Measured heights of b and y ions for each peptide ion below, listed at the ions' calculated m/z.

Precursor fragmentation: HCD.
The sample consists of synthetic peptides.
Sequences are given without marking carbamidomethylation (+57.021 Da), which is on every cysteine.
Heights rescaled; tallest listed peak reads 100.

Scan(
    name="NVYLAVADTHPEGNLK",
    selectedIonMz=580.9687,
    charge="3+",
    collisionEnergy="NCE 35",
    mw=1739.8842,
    x=np.array([147.113, 214.119, 216.134, 260.197, 377.182, 397.711, 431.261, 541.267, 560.304, 561.303, 590.801, 591.301, 626.320, 657.357, 682.862, 741.355, 794.416, 797.897, 895.463, 1010.490, 1081.527, 1180.596, 1251.633]),
    intensity=np.array([73, 73, 15, 15, 34, 7, 11, 33, 11, 8, 39, 22, 41, 100, 15, 68, 19, 14, 21, 21, 38, 13, 23]),
    ann=["y1", "b2", "y4^2", "y2", "b3", "y7^2", "y4", "y10^2", "y5", "b5", "y11^2", "b11^2", "y12^2", "y6", "y13^2", "b14^2", "y7", "b15^2", "y8", "y9", "y10", "y11", "y12"]
)

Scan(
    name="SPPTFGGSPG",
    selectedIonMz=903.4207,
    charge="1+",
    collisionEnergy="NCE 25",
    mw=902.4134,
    x=np.array([173.092, 185.092, 260.124, 282.145, 374.167, 383.193, 521.235, 530.261, 587.282, 622.283, 644.304, 719.336, 731.336, 816.389, 828.389]),
    intensity=np.array([3, 6, 1, 2, 1, 6, 9, 17, 12, 1, 20, 20, 100, 16, 3]),
    ann=["y2", "b2", "y3", "b3", "y5", "b4", "y6", "b5", "b6", "y7", "b7", "y8", "b8", "y9", "b9"]
)

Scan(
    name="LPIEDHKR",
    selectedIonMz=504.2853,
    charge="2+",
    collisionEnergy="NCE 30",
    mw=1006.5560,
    x=np.array([175.119, 211.144, 303.214, 324.228, 399.217, 440.273, 447.743, 555.300, 568.298, 684.342, 797.426, 833.452, 894.479]),
    intensity=np.array([10, 16, 1, 2, 7, 11, 100, 8, 1, 29, 25, 2, 13]),
    ann=["y1", "b2", "y2", "b3", "y6^2", "y3", "y7^2", "y4", "b5", "y5", "y6", "b7", "y7"]
)

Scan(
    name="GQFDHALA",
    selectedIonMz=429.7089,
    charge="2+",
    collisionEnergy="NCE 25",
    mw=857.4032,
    x=np.array([186.087, 203.139, 274.176, 328.643, 333.156, 337.169, 385.185, 401.198, 411.235, 526.262, 656.279, 673.330, 769.363]),
    intensity=np.array([83, 10, 1, 3, 4, 3, 4, 4, 16, 12, 25, 100, 26]),
    ann=["b2", "y2", "y3", "b6^2", "b3", "y6^2", "b7^2", "y7^2", "y4", "y5", "b6", "y6", "b7"]
)

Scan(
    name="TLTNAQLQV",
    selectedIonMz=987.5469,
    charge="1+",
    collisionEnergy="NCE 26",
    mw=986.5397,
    x=np.array([215.139, 430.230, 487.287, 501.267, 629.325, 742.409, 773.415, 870.468]),
    intensity=np.array([8, 16, 23, 47, 77, 100, 12, 28]),
    ann=["b2", "b4", "y4", "b5", "b6", "b7", "y7", "b8"]
)

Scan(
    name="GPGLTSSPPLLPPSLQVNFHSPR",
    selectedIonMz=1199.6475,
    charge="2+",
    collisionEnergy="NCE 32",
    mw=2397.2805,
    x=np.array([155.081, 175.119, 212.103, 272.172, 325.187, 359.204, 426.235, 600.299, 689.865, 757.374, 856.442, 900.002, 907.488, 1020.549, 1020.572, 1097.585, 1281.670, 1378.723, 1491.807, 1604.891, 1701.943, 1798.996, 1886.028, 1973.060]),
    intensity=np.array([2, 2, 2, 4, 2, 4, 4, 3, 13, 2, 1, 43, 4, 13, 13, 2, 7, 100, 8, 2, 11, 27, 3, 2]),
    ann=["b2", "y1", "b3", "y2", "b4", "y3", "b5", "b7", "y12^2", "y6", "y7", "y16^2", "b10", "b20^2", "b11", "y9", "y11", "y12", "y13", "y14", "y15", "y16", "y17", "y18"]
)

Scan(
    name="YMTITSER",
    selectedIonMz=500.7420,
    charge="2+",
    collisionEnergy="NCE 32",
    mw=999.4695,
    x=np.array([175.119, 295.111, 304.162, 391.194, 396.159, 492.241, 605.325, 706.373, 837.413]),
    intensity=np.array([15, 14, 1, 7, 6, 38, 22, 100, 16]),
    ann=["y1", "b2", "y2", "y3", "b3", "y4", "y5", "y6", "y7"]
)

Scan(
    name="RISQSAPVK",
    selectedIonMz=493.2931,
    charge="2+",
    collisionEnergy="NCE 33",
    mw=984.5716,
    x=np.array([147.113, 246.181, 270.192, 286.661, 322.180, 343.234, 357.224, 370.706, 414.271, 485.283, 501.303, 572.315, 643.352, 716.394, 740.405, 829.478, 839.473]),
    intensity=np.array([33, 6, 1, 4, 7, 29, 1, 5, 2, 6, 1, 19, 100, 2, 2, 1, 31]),
    ann=["y1", "y2", "b2", "b5^2", "b6^2", "y3", "b3", "b7^2", "y4", "b4", "y5", "b5", "b6", "y7", "b7", "y8", "b8"]
)

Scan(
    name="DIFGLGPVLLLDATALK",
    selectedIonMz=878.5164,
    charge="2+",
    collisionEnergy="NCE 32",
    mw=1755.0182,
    x=np.array([147.113, 229.118, 260.197, 331.234, 376.187, 433.208, 503.319, 577.363, 618.346, 731.430, 844.514, 957.598, 1056.666, 1153.719, 1210.741, 1323.825, 1380.846, 1527.915]),
    intensity=np.array([12, 34, 5, 7, 12, 57, 23, 9, 24, 27, 42, 28, 10, 65, 100, 10, 17, 5]),
    ann=["y1", "b2", "y2", "y3", "b3", "b4", "y5", "y11^2", "y6", "y7", "y8", "y9", "y10", "y11", "y12", "y13", "y14", "y15"]
)

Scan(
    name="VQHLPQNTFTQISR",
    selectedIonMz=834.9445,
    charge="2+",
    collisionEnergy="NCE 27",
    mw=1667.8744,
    x=np.array([175.119, 228.134, 365.193, 478.277, 596.309, 721.381, 852.457, 966.500, 1191.612, 1304.696, 1441.755]),
    intensity=np.array([2, 2, 40, 44, 3, 33, 2, 2, 100, 10, 2]),
    ann=["y1", "b2", "b3", "b4", "y10^2", "y12^2", "y7", "y8", "y10", "y11", "y12"]
)

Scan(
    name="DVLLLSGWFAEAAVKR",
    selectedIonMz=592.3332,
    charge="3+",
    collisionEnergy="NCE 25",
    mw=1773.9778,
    x=np.array([175.119, 215.103, 303.214, 328.187, 402.282, 441.271, 446.256, 473.319, 539.296, 544.357, 554.355, 567.806, 611.322, 667.864, 673.399, 724.406, 744.436, 780.948, 891.505, 1134.605, 1221.637]),
    intensity=np.array([1, 35, 1, 35, 1, 13, 1, 1, 3, 3, 3, 19, 58, 100, 1, 64, 6, 81, 8, 1, 2]),
    ann=["y1", "b2", "y2", "b3", "y3", "b4", "y8^2", "y4", "y9^2", "y5", "b5", "y10^2", "y11^2", "y12^2", "y6", "y13^2", "y7", "y14^2", "y8", "y10", "y11"]
)